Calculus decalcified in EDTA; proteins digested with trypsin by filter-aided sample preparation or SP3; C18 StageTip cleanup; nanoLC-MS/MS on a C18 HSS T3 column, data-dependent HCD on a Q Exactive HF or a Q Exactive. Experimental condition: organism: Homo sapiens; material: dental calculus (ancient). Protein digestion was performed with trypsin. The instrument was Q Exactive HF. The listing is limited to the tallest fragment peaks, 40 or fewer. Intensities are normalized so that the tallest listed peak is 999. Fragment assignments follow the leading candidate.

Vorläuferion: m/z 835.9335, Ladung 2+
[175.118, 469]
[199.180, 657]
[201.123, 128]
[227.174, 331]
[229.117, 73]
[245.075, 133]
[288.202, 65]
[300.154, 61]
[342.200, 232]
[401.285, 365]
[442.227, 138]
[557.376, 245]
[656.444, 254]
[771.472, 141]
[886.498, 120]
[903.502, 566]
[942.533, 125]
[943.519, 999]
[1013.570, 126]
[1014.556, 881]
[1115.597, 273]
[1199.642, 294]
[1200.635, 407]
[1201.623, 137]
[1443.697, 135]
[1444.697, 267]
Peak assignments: y1 +R = 175.118, y2 +L = 288.202, y3 +L = 401.285, y5 +GV = 557.376, y6 +V = 656.444, y7 +N(+0.98) = 771.472, y8 +D = 886.498, y9 +G = 943.519, y10 +A = 1014.556, y14 = 1444.697, b2 +LL = 227.174, b3 +D = 342.200, a2 = 199.180, internal-LD-CO = 201.123, internal-LD = 229.117, internal-DE = 245.075
Putative peptide: LLDEGQ(+0.98)AGDN(+0.98)VGVLLR
Confidence: 0.85
Lower-ranked matches: LLDEGQAGDN(+0.98)VGVLLR at M+1 - 0.10
Mods: deamidation on Q6 and deamidation on N10
Calculated monoisotopic mass: 1669.8523 Da
Precursor error: +0.1 ppm
Explained intensity: 70%
Residues the ladder does not order: E4-Q6, G12-V13